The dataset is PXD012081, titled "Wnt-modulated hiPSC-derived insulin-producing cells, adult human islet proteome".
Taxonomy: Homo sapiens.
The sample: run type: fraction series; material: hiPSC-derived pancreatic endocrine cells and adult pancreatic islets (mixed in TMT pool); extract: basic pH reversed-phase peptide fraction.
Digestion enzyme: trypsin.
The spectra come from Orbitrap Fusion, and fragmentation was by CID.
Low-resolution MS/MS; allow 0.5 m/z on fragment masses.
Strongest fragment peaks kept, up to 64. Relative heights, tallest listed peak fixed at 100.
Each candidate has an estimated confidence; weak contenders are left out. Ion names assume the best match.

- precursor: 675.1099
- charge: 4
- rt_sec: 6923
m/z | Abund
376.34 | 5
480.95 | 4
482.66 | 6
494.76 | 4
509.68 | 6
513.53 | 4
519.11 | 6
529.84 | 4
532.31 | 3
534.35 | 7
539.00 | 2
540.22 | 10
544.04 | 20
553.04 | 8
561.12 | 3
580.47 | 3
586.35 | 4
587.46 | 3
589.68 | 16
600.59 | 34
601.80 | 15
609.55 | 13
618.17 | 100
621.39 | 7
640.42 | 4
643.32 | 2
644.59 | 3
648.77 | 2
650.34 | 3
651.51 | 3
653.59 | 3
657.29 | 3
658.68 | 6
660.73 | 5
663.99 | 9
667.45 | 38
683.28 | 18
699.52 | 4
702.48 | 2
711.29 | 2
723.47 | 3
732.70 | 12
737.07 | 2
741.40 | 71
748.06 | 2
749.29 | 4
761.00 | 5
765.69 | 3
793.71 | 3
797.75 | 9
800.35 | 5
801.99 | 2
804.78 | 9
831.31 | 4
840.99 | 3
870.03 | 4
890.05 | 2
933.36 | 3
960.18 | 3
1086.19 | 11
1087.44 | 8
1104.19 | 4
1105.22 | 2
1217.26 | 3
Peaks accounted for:
| m/z | ion |
|---|---|
| 376.34 | y(1) |
| 540.22 | y(7)++ |
| 589.68 | y(8)++ |
| 618.17 | y(9)++ |
| 667.45 | y(10)++ |
| 741.40 | y(11)++ |
| 797.75 | y(12)++ |
| 840.99 | y(13)++ |
| 702.48 | b(4) |
| 831.31 | b(5) |
| 553.04 | b(8)++ |
| 683.28 | b(10)++ |
| 732.70 | b(11)++ or y(11)-NH3++ |
Candidate sequences:
1) (+229.16)-EVEDEEGSLFVGVDTIHVHK(+229.16) (confident)
Calculated mass: 2696.4063 Da
Bonds covered: 10 of 19
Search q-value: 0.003
Protein's organism: Homo sapiens
Termini: one end was not made by the enzyme
Stretches of unproven order: E1-D4, E6-G7, D14-H19